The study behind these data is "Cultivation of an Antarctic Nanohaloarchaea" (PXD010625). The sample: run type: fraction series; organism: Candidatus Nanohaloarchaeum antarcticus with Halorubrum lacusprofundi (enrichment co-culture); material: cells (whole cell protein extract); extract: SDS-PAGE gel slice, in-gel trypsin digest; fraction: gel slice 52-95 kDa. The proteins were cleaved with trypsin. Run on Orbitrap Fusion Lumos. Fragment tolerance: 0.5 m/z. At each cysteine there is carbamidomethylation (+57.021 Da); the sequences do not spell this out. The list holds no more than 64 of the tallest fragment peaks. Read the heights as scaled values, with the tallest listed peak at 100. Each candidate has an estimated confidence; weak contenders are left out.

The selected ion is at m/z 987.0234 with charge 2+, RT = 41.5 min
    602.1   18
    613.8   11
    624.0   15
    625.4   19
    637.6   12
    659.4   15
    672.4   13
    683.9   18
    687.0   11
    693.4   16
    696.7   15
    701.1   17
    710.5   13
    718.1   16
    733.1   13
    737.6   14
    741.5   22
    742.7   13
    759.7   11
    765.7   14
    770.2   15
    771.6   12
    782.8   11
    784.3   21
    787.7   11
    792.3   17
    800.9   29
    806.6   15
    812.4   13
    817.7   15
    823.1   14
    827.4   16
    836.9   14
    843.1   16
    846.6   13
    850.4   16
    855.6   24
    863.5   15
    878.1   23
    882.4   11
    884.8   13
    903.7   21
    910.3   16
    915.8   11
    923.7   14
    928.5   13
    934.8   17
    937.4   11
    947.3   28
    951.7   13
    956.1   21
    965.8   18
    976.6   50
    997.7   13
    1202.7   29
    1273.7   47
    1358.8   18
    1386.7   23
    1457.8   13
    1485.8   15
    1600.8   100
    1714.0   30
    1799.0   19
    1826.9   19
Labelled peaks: y7 771.6, y9 997.7, b8 976.6, b10 1202.7, b11 1273.7, b12 1386.7, b13 1485.8, b14 1600.8, b15 1714.0, b16 1826.9, a13 1457.8, a16 1799.0
Candidates:
* [Gln->pyro-Glu]-QVYPGRYEPEALVDLLK	99%
PTMs: cyclisation to pyroglutamate on the N-terminus | Formula: C92H141N21O27